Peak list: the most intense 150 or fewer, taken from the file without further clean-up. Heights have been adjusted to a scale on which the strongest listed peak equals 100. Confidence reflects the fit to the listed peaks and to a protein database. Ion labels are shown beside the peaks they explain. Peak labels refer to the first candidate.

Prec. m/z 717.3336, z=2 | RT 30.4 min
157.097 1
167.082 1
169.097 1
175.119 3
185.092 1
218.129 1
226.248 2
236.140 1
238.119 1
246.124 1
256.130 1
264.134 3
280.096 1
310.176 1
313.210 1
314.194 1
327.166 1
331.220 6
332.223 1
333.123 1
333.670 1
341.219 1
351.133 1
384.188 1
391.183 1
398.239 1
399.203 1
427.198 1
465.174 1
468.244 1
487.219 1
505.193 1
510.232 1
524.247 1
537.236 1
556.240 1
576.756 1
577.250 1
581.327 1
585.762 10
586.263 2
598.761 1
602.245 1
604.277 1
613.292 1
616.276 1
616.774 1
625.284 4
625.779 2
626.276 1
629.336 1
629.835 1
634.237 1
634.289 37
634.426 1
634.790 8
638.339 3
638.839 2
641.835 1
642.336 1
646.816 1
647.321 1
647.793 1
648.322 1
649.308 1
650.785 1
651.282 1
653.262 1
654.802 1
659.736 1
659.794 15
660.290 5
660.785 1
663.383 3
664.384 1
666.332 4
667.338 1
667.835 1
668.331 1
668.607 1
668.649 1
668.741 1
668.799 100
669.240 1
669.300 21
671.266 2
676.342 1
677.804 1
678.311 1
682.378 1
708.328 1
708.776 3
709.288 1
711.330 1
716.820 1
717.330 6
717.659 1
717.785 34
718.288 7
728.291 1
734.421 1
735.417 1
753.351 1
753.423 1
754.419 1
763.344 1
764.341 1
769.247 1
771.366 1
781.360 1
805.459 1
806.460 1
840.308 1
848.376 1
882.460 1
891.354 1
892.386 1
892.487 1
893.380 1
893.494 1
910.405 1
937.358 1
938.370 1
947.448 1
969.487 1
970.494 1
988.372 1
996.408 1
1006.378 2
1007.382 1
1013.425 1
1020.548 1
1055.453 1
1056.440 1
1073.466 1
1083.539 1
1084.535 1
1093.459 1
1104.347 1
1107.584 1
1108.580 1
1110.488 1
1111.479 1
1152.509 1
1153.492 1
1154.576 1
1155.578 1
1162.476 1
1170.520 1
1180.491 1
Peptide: not identified
Precursor neutral mass: 1432.653 Da

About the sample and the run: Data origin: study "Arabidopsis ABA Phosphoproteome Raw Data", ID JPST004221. Material from Arabidopsis thaliana was analysed. The sample: strain: Col-0; genotype: wild type; material: shoot; treatment: abscisic acid (ABA); dose: 50 µM; time: 90 min; extract: phosphopeptide enrichment (HAMMOC). Digestion enzyme: trypsin. Fragmentation by HCD; spectra measured on Q Exactive.